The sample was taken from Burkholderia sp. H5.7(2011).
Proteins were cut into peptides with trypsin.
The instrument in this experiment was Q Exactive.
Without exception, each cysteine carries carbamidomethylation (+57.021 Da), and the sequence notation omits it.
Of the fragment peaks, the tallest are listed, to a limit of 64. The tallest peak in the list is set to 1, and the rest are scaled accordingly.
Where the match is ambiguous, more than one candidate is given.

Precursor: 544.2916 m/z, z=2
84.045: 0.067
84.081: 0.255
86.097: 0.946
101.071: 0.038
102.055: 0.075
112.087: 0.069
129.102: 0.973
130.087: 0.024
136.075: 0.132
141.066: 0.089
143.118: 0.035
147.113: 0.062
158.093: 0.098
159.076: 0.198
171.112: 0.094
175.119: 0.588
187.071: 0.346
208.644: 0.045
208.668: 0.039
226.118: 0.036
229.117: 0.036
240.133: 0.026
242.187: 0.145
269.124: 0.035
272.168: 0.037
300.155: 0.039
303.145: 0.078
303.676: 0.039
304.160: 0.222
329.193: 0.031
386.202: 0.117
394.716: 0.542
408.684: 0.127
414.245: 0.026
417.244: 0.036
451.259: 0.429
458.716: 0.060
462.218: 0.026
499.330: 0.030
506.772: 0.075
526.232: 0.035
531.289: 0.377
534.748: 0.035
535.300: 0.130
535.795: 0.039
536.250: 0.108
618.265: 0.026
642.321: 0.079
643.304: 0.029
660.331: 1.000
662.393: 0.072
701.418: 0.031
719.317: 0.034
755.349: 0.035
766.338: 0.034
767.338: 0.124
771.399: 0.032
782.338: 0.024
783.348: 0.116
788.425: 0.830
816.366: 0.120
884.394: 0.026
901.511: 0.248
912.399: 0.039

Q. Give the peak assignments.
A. 84.05 imm(E-H2O) | 84.08 imm(K-NH3) | 86.10 imm(L/I) | 102.06 imm(E) | 112.09 imm(R-NH3) | 158.09 y1-NH3 | 159.08 a2 | 175.12 y1 | 187.07 b2 | 242.19 IK internal | 300.16 b3 | 304.16 y2 | 386.20 y6-NH3 2+ | 394.72 y6 2+ | 417.24 y3 | 451.26 y7 2+ | 506.77 y8-H2O 2+ | 531.29 y4 | 642.32 y5-H2O | 643.30 y5-NH3 | 660.33 y5 | 771.40 y6-NH3 | 788.43 y6 | 901.51 y7

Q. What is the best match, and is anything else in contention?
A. GEIKENLER (prob. 99%)

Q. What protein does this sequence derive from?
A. Trigger factor (tig, A0A102NEB0, Burkholderia ubonensis), residues 279 to 287; it is shared, with other genes numbering 1.